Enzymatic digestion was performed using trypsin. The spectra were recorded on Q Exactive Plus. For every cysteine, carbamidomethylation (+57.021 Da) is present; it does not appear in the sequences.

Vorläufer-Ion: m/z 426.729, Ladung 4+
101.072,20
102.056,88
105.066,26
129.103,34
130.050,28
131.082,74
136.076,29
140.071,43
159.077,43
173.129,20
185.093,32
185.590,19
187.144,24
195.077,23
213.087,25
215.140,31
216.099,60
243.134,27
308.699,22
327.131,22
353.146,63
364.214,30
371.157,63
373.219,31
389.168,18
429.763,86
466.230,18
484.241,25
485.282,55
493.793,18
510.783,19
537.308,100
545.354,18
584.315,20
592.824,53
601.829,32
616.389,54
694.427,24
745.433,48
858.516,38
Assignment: ETGTLESQLEANKRK
Reliability: 0.99
Mods: none
Chemical formula: C70H122N22O27
Matched intensity: 74%
Bond coverage: 8 of 14
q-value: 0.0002
Measured neutral mass: 1702.887 Da
Matched peaks: [(101.07, "imm(Q)"), (102.06, "a1+"), (129.10, "y1-H2O+"), (131.08, "int. TG-CO"), (159.08, "int. TG"), (187.14, "int. TL-CO"), (213.09, "b2-H2O+"), (215.14, "int. TL"), (216.10, "int. SQ"), (243.13, "int. LE"), (308.70, "y5++"), (364.21, "y6-H2O++"), (371.16, "b4-H2O+"), (373.22, "y6++"), (389.17, "b4+"), (429.76, "y7++"), (484.24, "b5-H2O+"), (485.28, "y8-NH3++"), (493.79, "y8++"), (537.31, "y9++"), (545.35, "y4+"), (592.82, "y10-H2O++"), (601.83, "y10++"), (616.39, "y5+"), (745.43, "y6+"), (858.52, "y7+")]